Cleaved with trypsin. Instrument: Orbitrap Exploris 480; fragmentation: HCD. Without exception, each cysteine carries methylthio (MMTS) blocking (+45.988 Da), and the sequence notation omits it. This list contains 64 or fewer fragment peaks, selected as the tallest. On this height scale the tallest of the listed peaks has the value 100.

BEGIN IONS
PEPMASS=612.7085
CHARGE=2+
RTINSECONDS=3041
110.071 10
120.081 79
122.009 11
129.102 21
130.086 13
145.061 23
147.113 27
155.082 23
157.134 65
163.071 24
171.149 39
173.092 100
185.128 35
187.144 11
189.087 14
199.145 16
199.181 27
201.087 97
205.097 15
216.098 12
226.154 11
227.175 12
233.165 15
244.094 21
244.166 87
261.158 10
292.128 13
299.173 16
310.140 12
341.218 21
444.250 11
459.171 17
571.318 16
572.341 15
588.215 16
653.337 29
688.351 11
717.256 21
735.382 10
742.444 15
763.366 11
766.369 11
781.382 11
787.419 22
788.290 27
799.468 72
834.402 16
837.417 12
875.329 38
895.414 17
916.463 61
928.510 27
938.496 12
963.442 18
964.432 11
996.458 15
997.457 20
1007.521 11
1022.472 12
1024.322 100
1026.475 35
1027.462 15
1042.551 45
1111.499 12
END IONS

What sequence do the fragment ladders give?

Converting the precursor at m/z 612.7085 (2+) to neutral mass gives 1223.402 Da.

y-ion ladder, read starting at the C-terminus, from H2O plus a proton (19.018):
y1 147.113: +128.095 = K
y3 459.171: +312.058 = a gap that could be C(+45.99) + Y
y4 588.215: +129.044 = E
y5 717.256: +129.041 = E
y6 788.290: +71.034 = A
y7 875.329: +87.039 = S
y8 1024.322: +148.993 = C(+45.99)
Step from the last y ion to MH+: 200.09 = a gap that could be A + E

So far the sequence reads [gap 200.09]CSAEE[gap 312.058]K, with masses in place of the unread parts.

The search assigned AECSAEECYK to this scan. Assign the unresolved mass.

200.09 = AE (calculated 200.080)
312.058 = C(+45.99)Y (calculated 312.060)
Calculated mass 1223.397 Da; observed 1223.402 Da.

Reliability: near certain
Peak identities: 129.102 (y1-H2O) | 130.086 (y1-NH3) | 147.113 (y1) | 173.092 (a2) | 201.087 (b2) | 459.171 (y3) | 588.215 (y4) | 717.256 (y5) | 788.290 (y6) | 875.329 (y7) | 1024.322 (y8)